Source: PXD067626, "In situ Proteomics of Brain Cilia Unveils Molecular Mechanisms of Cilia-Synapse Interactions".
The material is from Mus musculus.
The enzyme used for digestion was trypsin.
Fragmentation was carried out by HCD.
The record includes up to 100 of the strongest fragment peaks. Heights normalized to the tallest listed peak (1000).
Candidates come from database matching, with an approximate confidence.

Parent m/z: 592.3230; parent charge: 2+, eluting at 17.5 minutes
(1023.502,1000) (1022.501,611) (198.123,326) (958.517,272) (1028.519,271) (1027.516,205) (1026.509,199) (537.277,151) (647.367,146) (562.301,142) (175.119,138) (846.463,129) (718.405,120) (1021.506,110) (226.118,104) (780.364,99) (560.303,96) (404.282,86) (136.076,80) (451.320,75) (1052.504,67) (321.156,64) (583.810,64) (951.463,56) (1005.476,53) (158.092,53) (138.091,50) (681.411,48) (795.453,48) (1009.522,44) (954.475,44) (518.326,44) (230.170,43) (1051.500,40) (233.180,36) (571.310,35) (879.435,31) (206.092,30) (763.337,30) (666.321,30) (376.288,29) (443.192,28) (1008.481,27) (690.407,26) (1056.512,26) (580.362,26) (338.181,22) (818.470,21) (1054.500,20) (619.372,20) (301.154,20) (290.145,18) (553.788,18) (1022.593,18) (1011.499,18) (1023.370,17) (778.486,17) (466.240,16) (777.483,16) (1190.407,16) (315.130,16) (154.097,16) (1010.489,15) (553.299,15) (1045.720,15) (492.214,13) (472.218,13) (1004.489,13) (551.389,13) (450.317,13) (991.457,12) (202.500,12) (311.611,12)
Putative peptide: [TMTpro]-VNEAQYR, 99%
PTMs: a TMTpro tag on the N-terminus | Chemical formula: C45[13C]7H83N13[15N]2O16 | Monoisotopic mass: 1182.6318 Da | Explained intensity: 24% | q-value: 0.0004
Ion assignments: 175.12 [y1], 338.18 [y2], 466.24 [y3], 537.28 [y4], 666.32 [y5], 780.36 [y6], 404.28 [b1], 518.33 [b2], 647.37 [b3], 718.41 [b4], 846.46 [b5], 1009.52 [b6], 158.09 [y1-NH3], 321.16 [y2-NH3], 763.34 [y6-NH3], 376.29 [a1], 619.37 [a3], 690.41 [a4], 818.47 [a5], 583.81 [parent-NH3^2], 315.13 [int. NEA], 136.08 [immonium Y]